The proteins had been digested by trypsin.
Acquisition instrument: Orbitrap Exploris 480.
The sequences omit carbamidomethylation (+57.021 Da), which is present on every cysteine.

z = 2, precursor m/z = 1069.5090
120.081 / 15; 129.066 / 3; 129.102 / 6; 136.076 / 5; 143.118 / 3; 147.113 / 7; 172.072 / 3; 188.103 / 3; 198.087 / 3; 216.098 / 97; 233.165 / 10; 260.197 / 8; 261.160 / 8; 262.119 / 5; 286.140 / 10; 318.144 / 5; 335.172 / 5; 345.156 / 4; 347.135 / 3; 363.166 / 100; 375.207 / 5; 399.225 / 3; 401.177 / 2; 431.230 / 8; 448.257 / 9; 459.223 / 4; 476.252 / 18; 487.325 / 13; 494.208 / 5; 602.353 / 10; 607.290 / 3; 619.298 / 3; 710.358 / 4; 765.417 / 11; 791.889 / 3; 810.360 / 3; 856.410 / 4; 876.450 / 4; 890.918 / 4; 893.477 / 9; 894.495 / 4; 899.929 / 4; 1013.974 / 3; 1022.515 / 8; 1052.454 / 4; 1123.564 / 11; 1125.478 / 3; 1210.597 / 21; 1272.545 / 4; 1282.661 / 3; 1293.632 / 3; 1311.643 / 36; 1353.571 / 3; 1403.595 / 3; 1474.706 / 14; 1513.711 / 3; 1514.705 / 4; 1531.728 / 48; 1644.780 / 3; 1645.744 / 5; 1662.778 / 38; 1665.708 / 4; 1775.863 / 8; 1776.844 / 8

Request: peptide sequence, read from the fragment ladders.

The precursor at m/z 1069.5090 with charge 2+ has a neutral mass of 2137.003 Da.

Beginning at water plus a proton (19.018), read the y ions from the C-terminus:
y1 147.113: +128.095 = K
y2 260.197: +113.084 = L/I
y4 487.325: +227.128 = a gap that may be A + R, or L/I + N, or Q + V (this step gives no order)
y5 602.353: +115.028 = D
y6 765.417: +163.064 = Y
y7 893.477: +128.060 = Q
y8 1022.515: +129.038 = E
y9 1123.564: +101.049 = T
y10 1210.597: +87.033 = S
y11 1311.643: +101.046 = T
y12 1474.706: +163.063 = Y
y13 1531.728: +57.022 = G
y14 1662.778: +131.050 = M
y15 1775.863: +113.085 = L/I
From the last y ion to the intact peptide (MH+): 362.15 = an unassigned stretch

b ladder as read from the N-terminus, with a proton (1.007) as the base:
b2 216.098: +215.091 = a gap that may be N + T, or Q + S (this step gives no order)
b3 363.166: +147.068 = F
b4 476.252: +113.086 = L/I
b5 607.290: +131.038 = M

Sequence with mass gaps: (215.091 Da)FLMGYTSTEQYD(227.128 Da)LK. L is written for L/I.

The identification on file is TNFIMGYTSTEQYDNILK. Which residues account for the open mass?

TN accounts for the 215.091 gap (calc. 215.091).
NI accounts for the 227.128 gap (calc. 227.127).
Total: 2137.004 Da calculated, 2137.003 Da from the precursor.

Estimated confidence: near certain
Annotation: 120.081 -> immonium F, 129.102 -> y1-H2O, 136.076 -> immonium Y, 147.113 -> y1, 188.103 -> a2, 198.087 -> b2-H2O, 216.098 -> b2, 233.165 -> internal-FI-CO, 260.197 -> y2, 261.160 -> internal-FI, 262.119 -> internal-NF, 335.172 -> a3, 345.156 -> b3-H2O, 363.166 -> b3, 448.257 -> a4, 459.223 -> b4-NH3, 476.252 -> b4, 487.325 -> y4, 602.353 -> y5, 607.290 -> b5, 765.417 -> y6, 876.450 -> y7-NH3, 893.477 -> y7, 1022.515 -> y8, 1123.564 -> y9, 1210.597 -> y10, 1293.632 -> y11-H2O, 1311.643 -> y11, 1474.706 -> y12, 1513.711 -> y13-H2O, 1514.705 -> y13-NH3, 1531.728 -> y13, 1645.744 -> y14-NH3, 1662.778 -> y14, 1775.863 -> y15